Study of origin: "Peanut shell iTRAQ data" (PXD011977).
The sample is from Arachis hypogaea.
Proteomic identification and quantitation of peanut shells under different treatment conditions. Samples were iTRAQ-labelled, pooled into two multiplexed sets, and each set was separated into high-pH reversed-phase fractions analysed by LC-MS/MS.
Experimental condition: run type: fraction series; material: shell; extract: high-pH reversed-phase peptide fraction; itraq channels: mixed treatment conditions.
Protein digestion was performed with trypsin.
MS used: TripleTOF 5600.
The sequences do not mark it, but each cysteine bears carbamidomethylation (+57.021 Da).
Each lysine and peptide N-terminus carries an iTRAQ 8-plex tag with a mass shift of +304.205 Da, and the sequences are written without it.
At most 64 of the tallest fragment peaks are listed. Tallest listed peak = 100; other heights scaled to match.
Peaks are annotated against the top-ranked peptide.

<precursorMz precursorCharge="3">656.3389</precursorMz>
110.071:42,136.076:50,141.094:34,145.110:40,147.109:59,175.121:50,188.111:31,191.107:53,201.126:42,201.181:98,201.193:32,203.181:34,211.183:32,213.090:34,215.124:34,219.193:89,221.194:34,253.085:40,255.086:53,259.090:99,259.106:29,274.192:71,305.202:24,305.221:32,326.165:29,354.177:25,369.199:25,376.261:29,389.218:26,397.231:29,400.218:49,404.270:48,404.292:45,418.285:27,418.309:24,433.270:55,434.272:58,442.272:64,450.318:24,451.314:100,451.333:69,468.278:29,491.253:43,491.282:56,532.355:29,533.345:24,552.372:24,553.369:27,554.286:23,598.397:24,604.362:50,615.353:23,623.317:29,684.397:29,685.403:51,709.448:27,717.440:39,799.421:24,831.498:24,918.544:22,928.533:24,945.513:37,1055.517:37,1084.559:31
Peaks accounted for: y1 (175.121), y2 (274.192), y3 (389.218), y5 (623.317), y9 (1055.517), b1 (442.272), b3 (684.397), b4 (799.421), b4^2 (400.218), b7 (1084.559), immonium H (110.071)
What it could be:
1) HLEDLGDFLFSDVR	0.99
Formula: C82[13C]7H135N22[15N]O27
Precursor error: -7.8 ppm
Backbone bonds with an ion: 9 of 13
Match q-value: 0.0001
Measured neutral mass: 1965.995 Da
Order not shown by the fragments: L2-E3, G6-D7, F8-L9, F10-S11